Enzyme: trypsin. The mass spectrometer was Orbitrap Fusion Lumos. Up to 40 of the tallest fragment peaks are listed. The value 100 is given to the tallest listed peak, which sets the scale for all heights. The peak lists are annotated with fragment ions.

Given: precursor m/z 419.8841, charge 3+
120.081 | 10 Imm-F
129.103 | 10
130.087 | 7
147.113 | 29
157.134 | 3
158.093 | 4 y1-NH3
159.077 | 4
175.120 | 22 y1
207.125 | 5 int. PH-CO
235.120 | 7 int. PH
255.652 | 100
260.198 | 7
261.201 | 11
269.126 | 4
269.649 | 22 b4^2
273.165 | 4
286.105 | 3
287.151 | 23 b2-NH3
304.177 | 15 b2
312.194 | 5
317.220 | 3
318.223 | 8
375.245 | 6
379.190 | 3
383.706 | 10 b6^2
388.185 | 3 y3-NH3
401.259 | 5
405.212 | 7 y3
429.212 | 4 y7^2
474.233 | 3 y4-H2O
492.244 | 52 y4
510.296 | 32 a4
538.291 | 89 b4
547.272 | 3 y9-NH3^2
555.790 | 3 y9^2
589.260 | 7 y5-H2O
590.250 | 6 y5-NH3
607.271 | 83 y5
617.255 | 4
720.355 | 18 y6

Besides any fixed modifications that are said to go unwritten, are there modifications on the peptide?
No, nothing to report.

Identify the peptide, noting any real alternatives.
{"FRPHIDSTER": "firm"}

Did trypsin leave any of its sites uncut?
Missed sites: 0.

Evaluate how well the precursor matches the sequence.
Calculated m/z: 419.8827; error: +3.4 ppm.